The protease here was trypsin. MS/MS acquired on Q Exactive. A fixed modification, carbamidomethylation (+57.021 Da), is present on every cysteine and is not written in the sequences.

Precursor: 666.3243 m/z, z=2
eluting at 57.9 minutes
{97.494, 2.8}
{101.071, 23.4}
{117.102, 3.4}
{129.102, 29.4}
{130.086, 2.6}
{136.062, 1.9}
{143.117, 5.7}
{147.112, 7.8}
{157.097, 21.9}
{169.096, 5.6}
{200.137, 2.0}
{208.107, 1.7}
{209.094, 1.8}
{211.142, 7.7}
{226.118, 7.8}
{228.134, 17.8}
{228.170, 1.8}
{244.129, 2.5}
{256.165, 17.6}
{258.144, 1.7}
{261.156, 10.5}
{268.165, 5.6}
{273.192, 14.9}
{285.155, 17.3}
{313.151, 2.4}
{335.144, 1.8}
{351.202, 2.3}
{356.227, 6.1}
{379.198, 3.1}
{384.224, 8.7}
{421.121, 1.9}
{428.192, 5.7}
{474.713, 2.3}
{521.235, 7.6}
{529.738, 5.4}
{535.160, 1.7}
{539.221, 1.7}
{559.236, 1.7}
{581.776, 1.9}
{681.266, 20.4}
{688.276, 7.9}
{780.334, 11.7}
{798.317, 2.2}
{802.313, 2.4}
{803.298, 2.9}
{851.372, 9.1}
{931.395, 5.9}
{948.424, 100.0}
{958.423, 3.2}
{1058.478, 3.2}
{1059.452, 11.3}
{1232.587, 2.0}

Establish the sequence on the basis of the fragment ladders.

The neutral mass of the precursor (m/z 666.3243, 2+) is 1330.634 Da.

y ladder, starting at 19.018 for water plus a proton, read from the C-terminus:
y1 147.112: +128.094 = K
y2 261.156: +114.044 = N
y4 521.235: +260.079 = a mass that would fit E + M
y5 681.266: +160.031 = C(+57.02)
y6 780.334: +99.068 = V
y7 851.372: +71.038 = A
y8 948.424: +97.052 = P
y 1232.587: +284.163 = a mass that would fit Q + R
Step from the final y ion to the whole peptide (MH+): 99.05 = V

With a proton (1.007) as the starting point, the b ladder from the N-terminus reads:
b 157.097: +156.090 = a mass that would fit R, or G + V
b 256.165: +99.068 = V
b 384.224: +128.059 = Q

Between the cleavages of b 157.097 and y 1232.587, by the precursor mass: 57.04 = G

Putting the steps together: VGVQPAVC<260.079>NK. This is not a full sequence.

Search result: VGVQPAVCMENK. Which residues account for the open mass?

ME accounts for the 260.079 gap (calc. 260.083).
The whole peptide comes to 1330.637 Da, against 1330.634 measured.

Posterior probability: 99%
Matched peaks: {"imm Q": 101.071, "a2": 129.102, "y1-17": 130.086, "y1": 147.112, "b2": 157.097, "internal PA": 169.096, "internal VQ-28": 200.137, "internal QP": 226.118, "internal VQ": 228.134, "a3": 228.170, "y2-17": 244.129, "b3": 256.165, "y2": 261.156, "internal PAV": 268.165, "internal GVQ": 285.155, "a4": 356.227, "b4": 384.224, "internal CME": 421.121, "internal PAVC": 428.192, "y8(2+)": 474.713, "y4": 521.235, "y9-18(2+)": 529.738, "internal CMEN": 535.160, "internal PAVCM": 559.236, "y5": 681.266, "internal PAVCME": 688.276, "y6": 780.334, "y7": 851.372, "y8-17": 931.395, "y8": 948.424, "y9-18": 1058.478, "y9-17": 1059.452, "y11": 1232.587}